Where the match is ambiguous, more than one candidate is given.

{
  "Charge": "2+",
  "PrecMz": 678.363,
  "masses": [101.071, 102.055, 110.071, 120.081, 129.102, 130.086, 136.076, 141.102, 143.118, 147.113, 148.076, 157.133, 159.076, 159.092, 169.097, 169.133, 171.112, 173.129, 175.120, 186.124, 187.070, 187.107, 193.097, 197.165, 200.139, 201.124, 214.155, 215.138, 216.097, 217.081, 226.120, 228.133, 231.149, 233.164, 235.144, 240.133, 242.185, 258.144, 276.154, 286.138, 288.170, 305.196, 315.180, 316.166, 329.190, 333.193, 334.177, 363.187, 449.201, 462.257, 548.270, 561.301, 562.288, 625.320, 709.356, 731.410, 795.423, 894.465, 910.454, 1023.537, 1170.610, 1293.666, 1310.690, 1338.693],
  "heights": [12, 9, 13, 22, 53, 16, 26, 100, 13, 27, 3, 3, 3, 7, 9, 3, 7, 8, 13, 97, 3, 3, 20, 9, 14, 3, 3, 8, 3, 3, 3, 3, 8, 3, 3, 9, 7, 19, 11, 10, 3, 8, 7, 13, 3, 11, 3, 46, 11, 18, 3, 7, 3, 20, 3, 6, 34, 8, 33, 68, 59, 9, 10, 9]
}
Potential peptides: {"(cam)-KFLDGLYVSEK": "moderate", "K(cam)FLDGLYVSEK": "very weak"}
Source protein: Large ribosomal subunit protein uL6 alpha-beta domain-containing protein (BJF96_g2285, A0A2J8ETP8)
Residues: 176-186
Taxon: Verticillium dahliae
Measured neutral mass: 1354.711 Da
Peak assignments for the leading candidate:
102.055 → imm(E)
120.081 → imm(F)
129.102 → y1-H2O
130.086 → y1-NH3
136.076 → imm(Y)
143.118 → internal GL-CO
147.113 → y1
169.097 → internal VS-H2O
171.112 → internal GL
186.124 → b1
187.107 → internal VS
217.081 → internal SE
258.144 → y2-H2O
276.154 → y2
286.138 → internal LDG
305.196 → a2
315.180 → b2-H2O
316.166 → b2-NH3
333.193 → b2
334.177 → internal GLY
363.187 → y3
449.201 → internal DGLY
462.257 → y4
561.301 → b4
625.320 → y5
731.410 → b6
795.423 → y7
894.465 → b7
910.454 → y8
1023.537 → y9
1170.610 → y10

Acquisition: The sample derives from Verticillium dahliae JR2. The sample: strain: JR2; material: mycelium; medium: simulated xylem medium; time: 2 days; extract: GFP pull-down eluate. Enzyme used for proteolysis: trypsin. Measured on Q Exactive HF. Note that fragments of known charge are reported as if singly charged.